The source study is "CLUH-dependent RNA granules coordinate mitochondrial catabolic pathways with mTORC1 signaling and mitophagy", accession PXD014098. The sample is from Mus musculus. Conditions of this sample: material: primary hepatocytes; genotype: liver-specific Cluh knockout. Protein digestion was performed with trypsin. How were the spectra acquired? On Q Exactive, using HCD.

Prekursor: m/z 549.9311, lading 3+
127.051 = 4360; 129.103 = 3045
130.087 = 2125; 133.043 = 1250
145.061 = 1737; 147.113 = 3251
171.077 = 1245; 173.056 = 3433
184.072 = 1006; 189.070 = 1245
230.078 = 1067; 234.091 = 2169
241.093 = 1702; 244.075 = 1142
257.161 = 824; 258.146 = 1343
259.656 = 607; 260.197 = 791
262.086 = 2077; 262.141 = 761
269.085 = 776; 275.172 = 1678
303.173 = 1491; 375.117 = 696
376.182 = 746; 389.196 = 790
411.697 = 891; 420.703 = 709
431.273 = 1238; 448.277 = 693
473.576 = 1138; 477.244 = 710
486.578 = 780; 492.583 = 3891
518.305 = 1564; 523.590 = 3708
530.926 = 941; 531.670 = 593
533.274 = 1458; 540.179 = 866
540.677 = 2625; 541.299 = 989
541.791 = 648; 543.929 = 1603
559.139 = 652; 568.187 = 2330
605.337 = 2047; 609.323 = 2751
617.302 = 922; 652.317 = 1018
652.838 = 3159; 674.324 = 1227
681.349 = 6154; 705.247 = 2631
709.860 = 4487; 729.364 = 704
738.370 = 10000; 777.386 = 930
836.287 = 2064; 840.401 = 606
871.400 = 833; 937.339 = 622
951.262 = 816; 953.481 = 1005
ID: GN(+0.98)GGGSGRVGAGDSSGARK
Posterior probability: 0.95
Mods: deamidation on N2
Monoisotopic mass: 1646.7721 Da
Precursor error: -0.4 ppm
Intensity explained: 54%
Bonds covered: 11 of 18
Organism: Mus musculus
Observed mass: 1646.771 Da
Residues the ladder does not order: G7-A11, G12-D13, G16-R18
Matched peaks: y17 2+ (738.370), y15 2+ (681.349), y16 2+ (709.860), y17 3+ (492.583), b2 (173.056), y1 (147.113), y14 2+ (652.838), y1-H2O (129.103), y13 2+ (609.323), y1-NH3 (130.087), y6 (605.337), a2 (145.061), parent-H2O 3+ (543.929), y5 (518.305), y6 2+ (303.173), y4 (431.273), y16 3+ (473.576), b3 (230.078), y18 3+ (530.926), y8 (777.386), b11 (871.400), y8 2+ (389.196), b4-H2O (269.085), y17-H2O 2+ (729.364), y5 2+ (259.656)